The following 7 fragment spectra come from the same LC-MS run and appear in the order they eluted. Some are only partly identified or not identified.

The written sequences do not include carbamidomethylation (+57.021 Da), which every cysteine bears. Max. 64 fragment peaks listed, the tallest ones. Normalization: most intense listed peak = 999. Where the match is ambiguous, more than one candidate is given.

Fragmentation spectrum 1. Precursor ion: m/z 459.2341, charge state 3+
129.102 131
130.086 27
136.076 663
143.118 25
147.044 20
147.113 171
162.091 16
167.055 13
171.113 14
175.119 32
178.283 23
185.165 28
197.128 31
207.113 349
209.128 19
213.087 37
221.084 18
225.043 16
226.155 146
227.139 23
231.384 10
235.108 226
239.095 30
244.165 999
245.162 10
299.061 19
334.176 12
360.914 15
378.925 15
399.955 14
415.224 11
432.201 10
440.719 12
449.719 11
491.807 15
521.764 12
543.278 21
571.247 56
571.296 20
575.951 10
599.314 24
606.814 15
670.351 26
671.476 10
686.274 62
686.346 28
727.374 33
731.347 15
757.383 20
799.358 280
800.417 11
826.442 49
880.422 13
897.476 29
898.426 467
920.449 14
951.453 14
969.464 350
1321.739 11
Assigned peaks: no ion series assigned
Likeliest peptide: no peptide assigned

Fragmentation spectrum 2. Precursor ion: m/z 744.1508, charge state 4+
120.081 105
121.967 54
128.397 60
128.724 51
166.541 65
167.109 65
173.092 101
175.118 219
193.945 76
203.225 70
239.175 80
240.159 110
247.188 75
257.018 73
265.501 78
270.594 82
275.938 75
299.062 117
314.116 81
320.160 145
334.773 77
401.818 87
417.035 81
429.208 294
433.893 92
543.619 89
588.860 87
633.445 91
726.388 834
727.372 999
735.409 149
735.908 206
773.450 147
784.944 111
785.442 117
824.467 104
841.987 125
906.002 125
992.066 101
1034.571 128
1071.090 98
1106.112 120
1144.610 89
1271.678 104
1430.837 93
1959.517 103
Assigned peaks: {"175.118": "y1 +R", "773.450": "y7", "735.409": "y13(2+)", "784.944": "y14(2+) +V", "906.002": "y16(2+) +EL", "1034.571": "y19(2+) +SGL", "173.092": "b2 +TA", "320.160": "b3 +F", "120.081": "immonium F", "735.908": "y13(2+) isotope", "785.442": "y14(2+) isotope"}
Likeliest peptide: TAFIEMAAASGLELVPAEKRDPLVTTSR 0.90
Modifications: none; Formula: C130H217N35O42S; Explained intensity: 24%

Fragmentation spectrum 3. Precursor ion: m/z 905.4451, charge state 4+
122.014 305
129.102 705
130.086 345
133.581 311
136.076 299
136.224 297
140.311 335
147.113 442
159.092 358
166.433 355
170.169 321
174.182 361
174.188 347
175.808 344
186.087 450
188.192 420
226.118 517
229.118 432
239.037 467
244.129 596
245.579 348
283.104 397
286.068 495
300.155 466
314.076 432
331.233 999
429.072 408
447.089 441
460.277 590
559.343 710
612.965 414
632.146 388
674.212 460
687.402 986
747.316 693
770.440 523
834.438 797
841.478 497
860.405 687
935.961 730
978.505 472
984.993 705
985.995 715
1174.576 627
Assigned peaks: {"147.113": "y1 +K", "331.233": "y3 +AL", "460.277": "y4 +E", "559.343": "y5 +V", "687.402": "y7 +GA", "834.438": "y8 +M(+15.99)", "244.129": "b2 +DK", "747.316": "b6", "860.405": "b7 +L", "984.993": "b18(2+)", "129.102": "y1-18", "130.086": "y1-17", "770.440": "y8-64", "841.478": "y9-64", "1174.576": "y12-64", "226.118": "b2-18", "300.155": "internal AVE", "159.092": "immonium W"}
Likeliest peptide: DKMDAWLSGPNANKIEVVIANNDAM(+15.99)AM(+15.99)GAVEALK 0.90
Modifications: oxidation on M25 and oxidation on M27; Formula: C154H252N42O52S3; Explained intensity: 51%

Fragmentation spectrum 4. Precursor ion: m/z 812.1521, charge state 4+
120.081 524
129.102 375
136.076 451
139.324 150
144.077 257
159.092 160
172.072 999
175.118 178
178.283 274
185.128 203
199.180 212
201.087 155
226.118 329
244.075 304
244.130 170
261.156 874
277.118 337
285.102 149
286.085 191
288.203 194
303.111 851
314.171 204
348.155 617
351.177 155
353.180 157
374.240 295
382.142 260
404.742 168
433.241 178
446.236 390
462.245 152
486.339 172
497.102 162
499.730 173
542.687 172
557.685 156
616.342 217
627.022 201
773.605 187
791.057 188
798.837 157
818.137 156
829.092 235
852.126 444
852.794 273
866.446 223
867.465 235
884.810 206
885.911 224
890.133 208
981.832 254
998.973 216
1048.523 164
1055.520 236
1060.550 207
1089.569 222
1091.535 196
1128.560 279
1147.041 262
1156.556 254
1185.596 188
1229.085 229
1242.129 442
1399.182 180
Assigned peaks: {"261.156": "y2 +NK", "374.240": "y3 +L", "1128.560": "y19(2+)", "1185.596": "y20(2+) +N", "1242.129": "y21(2+) +I", "981.832": "y25(3+)", "172.072": "b2 +NG", "303.111": "b3 +M", "129.102": "y1-18", "244.130": "y2-17", "285.102": "b3-18", "286.085": "b3-17", "144.077": "a2", "314.171": "internal EAI", "348.155": "internal FEA", "120.081": "immonium F", "136.076": "immonium Y"}
Likeliest peptide: NGMFEAIINHESEQIRPLDNAYTDILNK 0.90
Modifications: none; Formula: C141H221N39O47S; Explained intensity: 41%

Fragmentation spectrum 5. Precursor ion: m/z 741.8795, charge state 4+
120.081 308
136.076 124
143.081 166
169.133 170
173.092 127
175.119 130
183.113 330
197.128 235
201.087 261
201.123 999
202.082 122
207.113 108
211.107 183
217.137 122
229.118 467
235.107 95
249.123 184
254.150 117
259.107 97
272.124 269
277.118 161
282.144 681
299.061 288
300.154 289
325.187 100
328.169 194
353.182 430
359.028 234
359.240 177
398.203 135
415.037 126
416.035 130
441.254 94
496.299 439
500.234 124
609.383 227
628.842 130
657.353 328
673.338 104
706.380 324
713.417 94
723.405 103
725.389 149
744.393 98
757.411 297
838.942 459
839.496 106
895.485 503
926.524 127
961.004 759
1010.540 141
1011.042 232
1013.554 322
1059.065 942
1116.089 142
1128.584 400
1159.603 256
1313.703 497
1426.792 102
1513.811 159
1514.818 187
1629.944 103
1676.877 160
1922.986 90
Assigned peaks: {"175.119": "y1 +R", "359.240": "y3 +LA", "496.299": "y4 +H", "609.383": "y5 +L", "839.496": "y7 +VM", "926.524": "y8 +S", "1013.554": "y9 +S", "1128.584": "y10 +D", "628.842": "y11(2+) +K", "1313.703": "y12 +G", "657.353": "y12(2+)", "1426.792": "y13 +I", "1513.811": "y14 +S", "757.411": "y14(2+)", "1676.877": "y15 +Y", "838.942": "y15(2+)", "895.485": "y16(2+) +L", "961.004": "y17(2+) +M", "1010.540": "y18(2+) +V", "1059.065": "y19(2+) +P", "706.380": "y19(3+)", "1116.089": "y20(2+) +N", "744.393": "y20(3+)", "1159.603": "y21(2+) +S", "229.118": "b2 +EV", "300.154": "b3 +A", "500.234": "b5 +AE", "211.107": "b2-18", "282.144": "b3-18", "353.182": "b4-18", "201.123": "a2", "143.081": "internal AA", "169.133": "internal PV-28", "173.092": "internal AE-28", "197.128": "internal PV", "201.087": "internal AE", "202.082": "internal SN", "207.113": "internal FS-28", "235.107": "internal FS", "249.123": "internal EF-28", "259.107": "internal EF-18", "272.124": "internal AAE", "277.118": "internal EF", "328.169": "internal PVM", "398.203": "internal SNPV", "441.254": "internal PVML", "120.081": "immonium F", "136.076": "immonium Y", "1011.042": "y18(2+) isotope", "1514.818": "y14 isotope"}
Likeliest peptide: EVAAEFSNPVMLYSIGKDSSVMLHLAR 0.99
Modifications: none; Formula: C131H210N34O40S2; Explained intensity: 87%

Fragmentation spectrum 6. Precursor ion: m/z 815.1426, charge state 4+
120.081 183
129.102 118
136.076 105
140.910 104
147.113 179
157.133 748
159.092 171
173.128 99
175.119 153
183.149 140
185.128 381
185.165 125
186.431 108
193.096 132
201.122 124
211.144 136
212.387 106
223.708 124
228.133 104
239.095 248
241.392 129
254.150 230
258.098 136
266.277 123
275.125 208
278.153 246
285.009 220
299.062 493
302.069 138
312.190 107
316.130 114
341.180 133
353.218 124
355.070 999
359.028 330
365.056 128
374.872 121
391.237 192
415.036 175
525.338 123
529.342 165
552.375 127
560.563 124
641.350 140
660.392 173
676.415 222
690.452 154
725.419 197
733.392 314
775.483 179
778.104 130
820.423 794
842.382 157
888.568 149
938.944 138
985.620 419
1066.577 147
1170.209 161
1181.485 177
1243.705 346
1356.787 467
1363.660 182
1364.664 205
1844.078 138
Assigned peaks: {"147.113": "y1 +K", "278.153": "y2 +M", "391.237": "y3 +I", "733.392": "y7", "820.423": "y8 +S", "1363.660": "y12", "185.128": "b2 +LA", "129.102": "y1-18", "254.150": "b3-18", "353.218": "b4-18", "938.944": "b17-18(2+)", "157.133": "a2", "228.133": "internal GGL", "120.081": "immonium F", "159.092": "immonium W", "1364.664": "y12 isotope"}
Likeliest peptide: LASVDQFRDSMDNSKTVWEEVSGGLDIMK 0.90
Modifications: none; Formula: C139H221N37O49S2; Explained intensity: 32%

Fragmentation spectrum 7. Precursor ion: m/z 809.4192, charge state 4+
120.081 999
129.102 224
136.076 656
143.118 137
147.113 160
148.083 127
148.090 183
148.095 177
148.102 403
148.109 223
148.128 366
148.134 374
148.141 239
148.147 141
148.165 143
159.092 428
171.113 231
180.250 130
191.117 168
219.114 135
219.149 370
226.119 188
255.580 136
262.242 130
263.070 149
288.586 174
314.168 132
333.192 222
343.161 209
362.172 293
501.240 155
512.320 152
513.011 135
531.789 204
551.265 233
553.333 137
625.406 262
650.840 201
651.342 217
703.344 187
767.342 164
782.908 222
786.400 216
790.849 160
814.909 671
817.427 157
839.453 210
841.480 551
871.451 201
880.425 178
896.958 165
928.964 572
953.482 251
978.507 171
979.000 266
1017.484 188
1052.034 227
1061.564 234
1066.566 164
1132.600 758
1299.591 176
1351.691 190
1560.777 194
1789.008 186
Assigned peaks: {"147.113": "y1 +K", "333.192": "y2 +W", "551.265": "y4 +M(+15.99)A", "767.342": "y6 +TD", "880.425": "y7 +I", "1017.484": "y8 +H", "650.840": "y11(2+) +GLL", "786.400": "y14(2+) +GVD", "814.909": "y15(2+) +G", "871.451": "y16(2+) +L", "928.964": "y17(2+) +D", "978.507": "y18(2+) +V", "1052.034": "y19(2+) +F", "171.113": "b2 +GI", "512.320": "b5 +VKN", "625.406": "b6 +L", "841.480": "b8 +TD", "1061.564": "b10 +YG", "1132.600": "b11 +A", "129.102": "y1-18", "703.344": "y6-64", "953.482": "y8-64", "1066.566": "y9-64", "782.908": "y15-64(2+)", "839.453": "y16-64(2+)", "143.118": "a2", "191.117": "internal AF-28", "219.114": "internal AF", "263.070": "internal DM(+15.99)", "343.161": "internal DLGG", "362.172": "internal FVD", "120.081": "immonium F", "136.076": "immonium Y", "159.092": "immonium W", "651.342": "y11(2+) isotope", "979.000": "y18(2+) isotope"}
Likeliest peptide: GIVKNLTDYGAFVDLGGVDGLLHITDM(+15.99)AWK 0.99
Modifications: oxidation on M27; Formula: C147H228N36O44S; Explained intensity: 66%

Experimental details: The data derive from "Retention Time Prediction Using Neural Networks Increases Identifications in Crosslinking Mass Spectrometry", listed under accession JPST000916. The sample comes from Escherichia coli. Experimental condition: material: Fanconi anaemia monoubiquitin ligase complex; extract: SCX fractionation; fraction: SCX 16. The protease used was trypsin. MS used: Q Exactive.